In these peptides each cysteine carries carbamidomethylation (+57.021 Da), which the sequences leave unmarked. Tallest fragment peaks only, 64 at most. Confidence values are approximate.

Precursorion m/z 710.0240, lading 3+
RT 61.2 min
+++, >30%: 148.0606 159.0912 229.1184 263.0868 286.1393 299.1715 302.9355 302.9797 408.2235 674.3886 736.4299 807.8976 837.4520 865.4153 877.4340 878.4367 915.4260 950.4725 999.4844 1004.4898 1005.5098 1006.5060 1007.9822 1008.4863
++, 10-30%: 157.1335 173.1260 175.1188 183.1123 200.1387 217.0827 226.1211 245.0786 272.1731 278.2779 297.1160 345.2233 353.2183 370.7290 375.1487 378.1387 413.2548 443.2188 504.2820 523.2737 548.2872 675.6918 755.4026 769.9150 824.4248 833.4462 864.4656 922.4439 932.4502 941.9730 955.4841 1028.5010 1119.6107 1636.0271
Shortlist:
- IDGLDFCRDSNVSLKFNK (probable, 90%)
Chemical formula: C92H146N26O30S; Calculated monoisotopic mass: 2127.0419 Da; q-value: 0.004; Species: Homo sapiens
Identified fragments: b2 at 229.1184, b3 at 286.1393, y3 at 408.2235, y6 at 736.4299, y13(2+) at 807.8976, y14(2+) at 865.4153, y16-NH3(2+) at 941.9730, y16(2+) at 950.4725, y17-NH3(2+) at 999.4844, y17(2+) at 1007.9822, y17(2+) M+1 at 1008.4863

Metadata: Sample organism: Homo sapiens. Conditions of this sample: strain: HEK293; material: cells; extract: FLAG immunoprecipitation. The enzyme used for digestion was trypsin. MS2 spectra: HCD, acquired on Q Exactive HF.